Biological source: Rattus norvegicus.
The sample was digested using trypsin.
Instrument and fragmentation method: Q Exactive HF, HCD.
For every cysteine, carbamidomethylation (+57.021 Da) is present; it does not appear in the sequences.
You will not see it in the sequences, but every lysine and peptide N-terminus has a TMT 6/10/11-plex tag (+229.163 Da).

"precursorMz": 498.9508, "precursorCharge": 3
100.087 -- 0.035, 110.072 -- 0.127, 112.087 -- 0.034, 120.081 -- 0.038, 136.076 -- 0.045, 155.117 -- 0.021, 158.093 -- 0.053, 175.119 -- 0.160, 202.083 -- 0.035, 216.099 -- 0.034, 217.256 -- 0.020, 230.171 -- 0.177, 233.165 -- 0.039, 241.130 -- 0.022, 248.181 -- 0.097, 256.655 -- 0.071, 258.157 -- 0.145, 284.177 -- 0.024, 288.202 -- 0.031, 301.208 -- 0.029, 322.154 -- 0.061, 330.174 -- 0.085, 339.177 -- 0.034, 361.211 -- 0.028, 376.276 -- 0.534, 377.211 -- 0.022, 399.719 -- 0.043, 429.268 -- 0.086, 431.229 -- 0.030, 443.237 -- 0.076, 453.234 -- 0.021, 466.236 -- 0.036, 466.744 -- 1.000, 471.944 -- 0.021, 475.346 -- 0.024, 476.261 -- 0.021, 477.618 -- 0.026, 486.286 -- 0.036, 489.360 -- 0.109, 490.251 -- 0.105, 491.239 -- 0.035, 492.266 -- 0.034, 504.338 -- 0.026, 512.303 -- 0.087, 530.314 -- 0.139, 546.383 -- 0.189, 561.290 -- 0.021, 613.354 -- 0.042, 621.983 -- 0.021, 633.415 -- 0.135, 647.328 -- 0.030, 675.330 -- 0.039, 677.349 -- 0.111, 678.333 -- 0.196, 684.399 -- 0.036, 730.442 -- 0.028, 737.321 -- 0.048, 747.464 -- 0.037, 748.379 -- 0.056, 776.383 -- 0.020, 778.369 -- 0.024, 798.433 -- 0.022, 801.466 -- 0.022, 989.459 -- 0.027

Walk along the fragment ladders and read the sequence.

The precursor, m/z 498.9508 with charge state 3+, has neutral mass 1493.831 Da.

Here is the y series, read from the C-terminus and starting from water plus a proton (19.018):
y1 376.276: +357.258 = K(+229.16)
y2 489.360: +113.084 = L/I
y3 546.383: +57.023 = G
y4 633.415: +87.032 = S
y5 747.464: +114.049 = N
End of the y ladder to MH+: 747.37 = residues left unassigned

b series, read from the N-terminus, starting from a proton (1.007):
b1 301.208: +300.201 = A with the terminal +229.16
b2 429.268: +128.060 = Q
b3 530.314: +101.046 = T
b4 677.349: +147.035 = M(+15.99)

From b 677.349, y 747.464 and the neutral mass: 71.03 = A

Record: peptide AQTM[Oxidation]ANSGIK, matched; mass 1493.828 Da, calculated. These steps cannot tell L from I.

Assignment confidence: confident
Assigned peaks:
376.276  y1
489.360  y2
546.383  y3
633.415  y4
747.464  y5
301.208  b1
429.268  b2
530.314  b3
677.349  b4
801.466  y6-NH3
512.303  b3-H2O
613.354  b4-CH4SO
798.433  b6-CH4SO
989.459  b8-NH3
477.618  precursor-CH4SO^3
230.171  intact tag